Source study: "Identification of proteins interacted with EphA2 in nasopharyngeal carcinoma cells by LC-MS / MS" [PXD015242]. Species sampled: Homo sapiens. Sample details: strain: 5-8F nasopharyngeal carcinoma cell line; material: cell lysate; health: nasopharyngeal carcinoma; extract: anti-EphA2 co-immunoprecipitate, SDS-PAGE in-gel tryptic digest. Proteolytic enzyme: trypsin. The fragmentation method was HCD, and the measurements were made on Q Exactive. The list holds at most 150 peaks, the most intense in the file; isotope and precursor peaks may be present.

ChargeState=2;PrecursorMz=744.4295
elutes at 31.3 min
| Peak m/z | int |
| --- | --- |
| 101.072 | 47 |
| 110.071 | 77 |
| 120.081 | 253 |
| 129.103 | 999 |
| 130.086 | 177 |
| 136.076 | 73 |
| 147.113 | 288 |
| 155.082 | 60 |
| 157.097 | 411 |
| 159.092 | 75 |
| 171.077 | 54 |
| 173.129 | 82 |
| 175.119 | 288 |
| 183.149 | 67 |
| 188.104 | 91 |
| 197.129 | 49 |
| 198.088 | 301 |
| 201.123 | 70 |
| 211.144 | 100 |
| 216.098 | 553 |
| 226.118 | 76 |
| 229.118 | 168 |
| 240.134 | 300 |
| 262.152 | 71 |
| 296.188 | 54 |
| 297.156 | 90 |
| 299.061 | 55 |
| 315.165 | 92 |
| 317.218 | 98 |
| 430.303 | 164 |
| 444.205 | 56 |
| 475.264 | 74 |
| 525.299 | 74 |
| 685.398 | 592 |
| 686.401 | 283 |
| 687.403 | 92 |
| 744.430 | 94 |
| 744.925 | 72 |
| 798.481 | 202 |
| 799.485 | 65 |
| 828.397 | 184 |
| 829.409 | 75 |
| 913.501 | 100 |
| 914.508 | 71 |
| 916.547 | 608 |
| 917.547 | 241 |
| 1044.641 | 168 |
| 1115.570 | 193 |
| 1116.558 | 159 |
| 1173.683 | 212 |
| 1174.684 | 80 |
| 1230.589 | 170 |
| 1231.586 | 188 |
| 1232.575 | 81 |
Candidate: NTVEKPELFLGLK (99%)
Modifications: none; Monoisotopic mass: 1486.8395 Da; Mass error: +3.3 ppm; Matched intensity: 49%; Protein: Zinc finger C3H1 domain-containing protein (ZFC3H1, O60293); Protein's organism: Homo sapiens; Residues the ladder does not order: N1-T2, P6-F9, G11-L12
Assignments: 120.081 = F immonium, 129.103 = y_1-H2O, 130.086 = y_1-NH3, 147.113 = y_1, 188.104 = a_2, 198.088 = b_2-H2O, 216.098 = b_2, 297.156 = b_3-H2O, 315.165 = b_3, 317.218 = y_3, 430.303 = y_4, 444.205 = b_4, 744.430 = precursor++, 744.925 = precursor++ iso1, 916.547 = y_8, 917.547 = y_8 iso1, 1044.641 = y_9, 1173.683 = y_10, 1174.684 = y_10 iso1